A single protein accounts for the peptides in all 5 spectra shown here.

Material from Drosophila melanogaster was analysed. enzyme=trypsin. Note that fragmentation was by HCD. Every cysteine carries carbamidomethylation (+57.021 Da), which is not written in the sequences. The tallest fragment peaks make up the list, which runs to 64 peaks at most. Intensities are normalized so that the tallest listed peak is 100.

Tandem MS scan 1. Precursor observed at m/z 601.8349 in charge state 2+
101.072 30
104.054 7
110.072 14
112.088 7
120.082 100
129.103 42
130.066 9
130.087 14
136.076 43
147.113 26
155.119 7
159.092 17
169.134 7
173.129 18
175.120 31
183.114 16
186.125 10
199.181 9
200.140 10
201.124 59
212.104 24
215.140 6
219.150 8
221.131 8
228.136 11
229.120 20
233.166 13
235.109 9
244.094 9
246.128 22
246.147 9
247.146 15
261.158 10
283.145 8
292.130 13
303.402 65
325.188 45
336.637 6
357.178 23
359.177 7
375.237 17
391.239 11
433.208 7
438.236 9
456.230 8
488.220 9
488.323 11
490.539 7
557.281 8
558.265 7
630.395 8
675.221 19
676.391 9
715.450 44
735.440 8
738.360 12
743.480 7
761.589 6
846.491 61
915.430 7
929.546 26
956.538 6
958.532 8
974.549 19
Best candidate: DLQMINISLR [confident]
Fragment annotation: 101.072 [immonium Q], 104.054 [immonium M], 112.088 [immonium R-NH3], 175.120 [y1], 201.124 [a2], 229.120 [b2], 357.178 [b3], 359.177 [int MIN], 375.237 [y3], 488.220 [b4], 488.323 [y4], 715.450 [y6], 846.491 [y7], 956.538 [y8-H2O], 974.549 [y8]

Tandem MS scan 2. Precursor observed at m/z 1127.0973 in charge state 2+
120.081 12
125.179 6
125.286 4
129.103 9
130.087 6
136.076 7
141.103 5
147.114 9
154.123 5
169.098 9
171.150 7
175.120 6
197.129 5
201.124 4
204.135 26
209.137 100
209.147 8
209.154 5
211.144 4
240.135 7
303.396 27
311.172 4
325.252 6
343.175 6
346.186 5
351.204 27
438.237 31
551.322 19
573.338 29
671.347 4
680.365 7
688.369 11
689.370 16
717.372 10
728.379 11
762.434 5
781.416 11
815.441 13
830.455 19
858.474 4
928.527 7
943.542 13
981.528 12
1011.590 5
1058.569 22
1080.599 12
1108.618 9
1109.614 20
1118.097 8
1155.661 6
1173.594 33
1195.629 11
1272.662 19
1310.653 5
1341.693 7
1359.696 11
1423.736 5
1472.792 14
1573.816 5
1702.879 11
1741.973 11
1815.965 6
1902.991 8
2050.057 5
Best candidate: ARDFNIILDDVSLTELSFGK [confident]
Fragment annotation: 120.081 [immonium F], 129.103 [y1-H2O], 130.087 [y1-NH3], 147.114 [y1], 201.124 [int SL], 204.135 [y2], 343.175 [b3], 351.204 [y3], 438.237 [y4], 551.322 [y5], 671.347 [b12-H2O++], 680.365 [y6], 717.372 [b6], 728.379 [b13-NH3++], 781.416 [y7], 830.455 [b7], 943.542 [b8], 981.528 [y9], 1058.569 [b9], 1080.599 [y10], 1118.097 [precursor-H2O++], 1173.594 [b10], 1195.629 [y11], 1272.662 [b11], 1310.653 [y12], 1341.693 [b12-H2O], 1359.696 [b12], 1423.736 [y13], 1472.792 [b13], 1573.816 [b14], 1702.879 [b15], 1815.965 [b16], 1902.991 [b17], 2050.057 [b18]

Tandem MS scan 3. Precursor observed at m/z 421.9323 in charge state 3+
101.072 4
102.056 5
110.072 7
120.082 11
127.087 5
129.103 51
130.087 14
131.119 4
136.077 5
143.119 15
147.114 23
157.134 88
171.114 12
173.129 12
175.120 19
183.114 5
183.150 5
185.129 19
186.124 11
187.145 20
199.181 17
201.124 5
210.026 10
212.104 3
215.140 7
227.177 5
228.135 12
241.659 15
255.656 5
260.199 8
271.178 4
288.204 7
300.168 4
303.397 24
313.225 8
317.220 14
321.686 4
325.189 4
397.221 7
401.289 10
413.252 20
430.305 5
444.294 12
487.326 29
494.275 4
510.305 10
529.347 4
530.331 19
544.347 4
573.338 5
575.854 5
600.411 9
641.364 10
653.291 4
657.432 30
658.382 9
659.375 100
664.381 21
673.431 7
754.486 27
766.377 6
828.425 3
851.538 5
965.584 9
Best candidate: LGKGGPPGLGIGLK [confident]
Fragment annotation: 129.103 [y1-H2O], 130.087 [y1-NH3], 143.119 [a2], 147.114 [y1], 171.114 [b2], 212.104 [int GGP], 228.135 [int GLG], 255.656 [b6++], 260.199 [y2], 300.168 [int GKGG], 317.220 [y3], 325.189 [int PGLG], 413.252 [b5], 430.305 [y4], 487.326 [y5], 510.305 [b6], 575.854 [y13++], 600.411 [y6], 657.432 [y7], 664.381 [b8], 754.486 [y8], 851.538 [y9], 965.584 [y11]

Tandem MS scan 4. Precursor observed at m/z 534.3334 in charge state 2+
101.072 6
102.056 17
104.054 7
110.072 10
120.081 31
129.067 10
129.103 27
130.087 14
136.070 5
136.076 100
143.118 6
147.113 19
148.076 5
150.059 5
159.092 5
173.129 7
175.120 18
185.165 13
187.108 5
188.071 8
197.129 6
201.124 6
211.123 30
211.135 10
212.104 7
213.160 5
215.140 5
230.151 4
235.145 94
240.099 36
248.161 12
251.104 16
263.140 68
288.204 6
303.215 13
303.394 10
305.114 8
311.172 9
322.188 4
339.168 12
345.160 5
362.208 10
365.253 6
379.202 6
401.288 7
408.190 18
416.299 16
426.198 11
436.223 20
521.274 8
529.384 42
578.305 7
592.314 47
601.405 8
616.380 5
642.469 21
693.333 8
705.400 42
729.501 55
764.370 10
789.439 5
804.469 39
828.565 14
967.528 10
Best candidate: [Gln->pyro-Glu]-QQVSLLIRK [confident]
Fragment annotation: 101.072 [immonium Q], 129.103 [y1-H2O], 130.087 [y1-NH3], 147.113 [y1], 212.104 [a2], 240.099 [b2], 303.215 [y2], 311.172 [a3], 339.168 [b3], 365.253 [y6++], 408.190 [b4-H2O], 416.299 [y3], 426.198 [b4], 521.274 [b5-H2O], 529.384 [y4], 642.469 [y5], 729.501 [y6], 828.565 [y7]
Probable co-eluting peptide: VYVIGVGMTK [z=2] - 248.161 [y2], 263.140 [b2], 362.208 [b3], 379.202 [y3], 436.223 [y4], 592.314 [y6], 705.400 [y7], 804.469 [y8], 967.528 [y9]

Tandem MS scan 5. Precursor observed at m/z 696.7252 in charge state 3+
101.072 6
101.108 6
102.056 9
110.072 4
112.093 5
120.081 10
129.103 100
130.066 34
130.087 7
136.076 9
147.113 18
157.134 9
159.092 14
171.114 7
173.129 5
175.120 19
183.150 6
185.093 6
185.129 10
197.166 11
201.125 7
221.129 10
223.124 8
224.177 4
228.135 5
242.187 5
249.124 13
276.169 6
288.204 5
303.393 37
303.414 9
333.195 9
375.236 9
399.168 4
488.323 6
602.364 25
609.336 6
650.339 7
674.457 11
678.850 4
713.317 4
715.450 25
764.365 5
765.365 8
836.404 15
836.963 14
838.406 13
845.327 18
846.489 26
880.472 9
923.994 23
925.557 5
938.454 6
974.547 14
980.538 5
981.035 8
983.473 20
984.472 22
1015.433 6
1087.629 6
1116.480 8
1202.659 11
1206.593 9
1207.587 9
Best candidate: KISSPTGSKDLQMINISLR [confident]
Fragment annotation: 101.072 [immonium Q], 101.108 [a1], 175.120 [y1], 224.177 [b2-H2O], 242.187 [b2], 288.204 [y2], 375.236 [y3], 488.323 [y4], 602.364 [y5], 678.850 [b13-NH3++], 715.450 [y6], 836.963 [y15++], 846.489 [y7], 880.472 [y16++], 923.994 [y17++], 974.547 [y8], 980.538 [y18++], 981.035 [y18++ isotope], 1087.629 [y9], 1202.659 [y10]

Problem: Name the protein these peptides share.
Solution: Prohibitin (Phb2, A8DYI6).

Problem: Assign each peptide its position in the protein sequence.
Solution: LGKGGPPGLGIGLK (13-26), KISSPTGSKDLQMINISLR (90-108), DLQMINISLR (99-108), QQVSLLIRK (159-167), ARDFNIILDDVSLTELSFGK (173-192).

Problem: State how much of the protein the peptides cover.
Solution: Of the 338 residues in the protein, the peptides cover 62, or 18%.